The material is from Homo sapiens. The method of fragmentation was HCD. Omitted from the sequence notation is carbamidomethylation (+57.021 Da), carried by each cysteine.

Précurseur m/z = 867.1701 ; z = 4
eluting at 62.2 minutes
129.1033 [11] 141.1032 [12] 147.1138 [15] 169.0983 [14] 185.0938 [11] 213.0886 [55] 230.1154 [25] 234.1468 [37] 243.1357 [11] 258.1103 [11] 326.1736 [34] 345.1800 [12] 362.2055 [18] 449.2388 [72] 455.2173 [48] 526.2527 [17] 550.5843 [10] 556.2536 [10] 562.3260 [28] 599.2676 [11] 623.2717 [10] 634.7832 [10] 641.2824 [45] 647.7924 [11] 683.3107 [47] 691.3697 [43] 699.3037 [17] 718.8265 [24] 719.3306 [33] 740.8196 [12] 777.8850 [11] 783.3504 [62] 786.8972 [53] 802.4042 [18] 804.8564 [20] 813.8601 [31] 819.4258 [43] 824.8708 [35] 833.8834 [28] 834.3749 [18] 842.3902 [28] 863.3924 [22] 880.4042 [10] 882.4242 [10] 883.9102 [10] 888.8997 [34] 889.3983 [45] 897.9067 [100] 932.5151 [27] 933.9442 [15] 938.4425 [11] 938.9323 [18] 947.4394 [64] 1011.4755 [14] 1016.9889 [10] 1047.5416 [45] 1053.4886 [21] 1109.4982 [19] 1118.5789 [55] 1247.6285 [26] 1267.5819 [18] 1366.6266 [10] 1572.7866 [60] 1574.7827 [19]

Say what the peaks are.
  147.1138 y1
  234.1468 y2
  362.2055 y3
  449.2388 y4
  562.3260 y5
  691.3697 y6
  819.4258 y7
  932.5151 y8
  1047.5416 y9
  1118.5789 y10
  1247.6285 y11
  1572.7866 y14
  786.8972 y14^2+
  169.0983 b2
  1109.4982 b10
  647.7924 b12^2+
  683.3107 b13^2+
  718.8265 b14^2+
  783.3504 b15^2+
  833.8834 b16^2+
  897.9067 b17^2+
  947.4394 b18^2+
  1053.4886 b20^2+
  1267.5819 b24^2+
  129.1033 y1-18
  345.1800 y3-17
  802.4042 y7-17
  777.8850 y14-18^2+
  824.8708 b16-18^2+
  888.8997 b17-18^2+
  889.3983 b17-17^2+
  938.4425 b18-18^2+
  938.9323 b18-17^2+
  141.1032 a2
  185.0938 internal PD-28
  213.0886 internal PD
  230.1154 internal TQ
  243.1357 internal LE
  258.1103 internal QE
  326.1736 internal PDL
  455.2173 internal PDLE
  526.2527 internal PDLEA
  641.2824 internal PDLEAD
  719.3306 b14^2+ isotope

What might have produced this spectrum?
PAPGQEREEDQGAAETQVPDLEADLQELSQSK
Assignment confidence: confident